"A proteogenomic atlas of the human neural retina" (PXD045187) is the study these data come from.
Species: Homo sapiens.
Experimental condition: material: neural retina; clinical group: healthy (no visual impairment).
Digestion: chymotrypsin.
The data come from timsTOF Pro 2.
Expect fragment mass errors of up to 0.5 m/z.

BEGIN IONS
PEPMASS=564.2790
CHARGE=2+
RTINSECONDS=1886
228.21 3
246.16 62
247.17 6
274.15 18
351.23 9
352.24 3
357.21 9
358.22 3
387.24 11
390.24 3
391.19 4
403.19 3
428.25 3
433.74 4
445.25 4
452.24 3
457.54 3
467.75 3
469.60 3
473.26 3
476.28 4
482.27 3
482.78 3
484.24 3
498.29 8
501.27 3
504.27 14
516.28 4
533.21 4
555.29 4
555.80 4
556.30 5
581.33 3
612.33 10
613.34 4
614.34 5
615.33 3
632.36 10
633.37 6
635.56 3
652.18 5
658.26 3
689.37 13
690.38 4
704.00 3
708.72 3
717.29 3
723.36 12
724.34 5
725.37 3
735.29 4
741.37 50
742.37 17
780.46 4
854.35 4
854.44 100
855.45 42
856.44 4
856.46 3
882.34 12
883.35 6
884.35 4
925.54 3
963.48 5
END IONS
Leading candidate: C(+57.02)IIENFKGF
Estimated confidence: 99%
Mods: carbamidomethylation on C1 | Chemical formula: C52H78N12O14S | Calculated monoisotopic mass: 1126.5481 Da | Error: -4.1 ppm | Share of listed intensity explained: 59% | Cleavages seen: 5 of 8 | Order not shown by the fragments: C1-I2, K7-F9
Fragment ions:
m/z 351.23: y3+
m/z 498.29: y4+
m/z 612.33: y5+
m/z 741.37: y6+
m/z 854.44: y7+
m/z 274.15: b2+
m/z 387.24: b3+
m/z 516.28: b4+
m/z 723.36: y6-H2O+
m/z 246.16: a2+
m/z 742.37: y6+ isotope
m/z 855.45: y7+ isotope